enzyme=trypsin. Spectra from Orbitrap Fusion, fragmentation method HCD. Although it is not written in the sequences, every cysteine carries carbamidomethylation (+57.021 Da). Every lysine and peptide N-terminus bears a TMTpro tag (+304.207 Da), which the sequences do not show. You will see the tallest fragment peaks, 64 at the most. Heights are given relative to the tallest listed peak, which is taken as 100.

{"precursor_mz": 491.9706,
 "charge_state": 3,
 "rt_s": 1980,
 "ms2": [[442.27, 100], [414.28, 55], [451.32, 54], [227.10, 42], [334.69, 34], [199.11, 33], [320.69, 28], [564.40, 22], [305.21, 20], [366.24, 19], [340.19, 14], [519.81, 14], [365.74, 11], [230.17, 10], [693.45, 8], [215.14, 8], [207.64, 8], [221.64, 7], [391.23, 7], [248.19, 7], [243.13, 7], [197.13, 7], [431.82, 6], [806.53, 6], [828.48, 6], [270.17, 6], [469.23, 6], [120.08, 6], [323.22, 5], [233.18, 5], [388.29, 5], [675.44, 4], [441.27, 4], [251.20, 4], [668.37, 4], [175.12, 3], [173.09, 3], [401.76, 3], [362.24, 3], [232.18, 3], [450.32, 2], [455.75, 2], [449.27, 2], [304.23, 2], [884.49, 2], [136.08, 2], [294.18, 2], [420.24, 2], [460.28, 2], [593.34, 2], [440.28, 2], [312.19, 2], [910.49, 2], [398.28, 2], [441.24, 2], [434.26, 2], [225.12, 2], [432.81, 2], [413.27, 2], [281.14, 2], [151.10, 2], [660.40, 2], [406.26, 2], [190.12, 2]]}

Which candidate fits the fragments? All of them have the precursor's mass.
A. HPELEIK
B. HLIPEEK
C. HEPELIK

Which one? A, HPELEIK. Per candidate, the matched b and y ions number 12 for A, 3 for B and 9 for C.

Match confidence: confident, 99%
Matched peaks: 442.27 b1, 414.28 a1, 451.32 y1, 227.10 int. PE, 334.69 b3++, 199.11 int. PE-CO, 564.40 y2, 305.21 intact tag, 340.19 int. PEL, 693.45 y3, 215.14 int. EL-CO, 221.64 b1++, 391.23 b4++, 243.13 int. EL, 806.53 y4, 270.17 b2++, 469.23 int. PELE, 675.44 y3-H2O, 668.37 b3, 455.75 b5++, 910.49 b5, 225.12 int. EL-H2O